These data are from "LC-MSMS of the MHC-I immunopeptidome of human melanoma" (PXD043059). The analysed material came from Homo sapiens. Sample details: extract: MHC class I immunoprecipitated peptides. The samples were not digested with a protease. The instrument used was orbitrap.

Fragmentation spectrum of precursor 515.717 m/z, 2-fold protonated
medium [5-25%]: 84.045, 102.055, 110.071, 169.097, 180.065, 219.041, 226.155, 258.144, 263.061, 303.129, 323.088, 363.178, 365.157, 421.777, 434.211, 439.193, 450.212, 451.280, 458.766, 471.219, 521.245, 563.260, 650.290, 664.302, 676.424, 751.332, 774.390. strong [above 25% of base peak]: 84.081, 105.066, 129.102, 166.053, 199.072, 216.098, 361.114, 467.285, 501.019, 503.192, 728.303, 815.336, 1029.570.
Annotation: 166.053 = y1+ +M(+15.99), 503.192 = y4+ +HAE, 728.303 = y6+ +PQ, 815.336 = y7+ +S, 216.098 = b2+ +SQ, 303.129 = b3+ +S, 439.193 = y4-CH4SO+, 664.302 = y6-CH4SO+, 751.332 = y7-CH4SO+, 199.072 = b2-NH3+, 363.178 = int PQH, 434.211 = int PQHA, 450.212 = int SPQH, 563.260 = int PQHAE, 84.045 = E-H2O immonium, 102.055 = E immonium, 110.071 = H immonium
Putative peptide: SQSPQHAEM(+15.99)
Reliability: 99%
Modified residues: oxidation on M9 | Formula: C40H63N13O17S | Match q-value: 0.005 | Protein: B-cell lymphoma 6 protein (BCL6, P41182) | Location: 480-488 | Species: Homo sapiens | Measured neutral mass: 1029.419 Da | Residues whose order the peaks leave open: S1-Q2, P4-Q5, H6-E8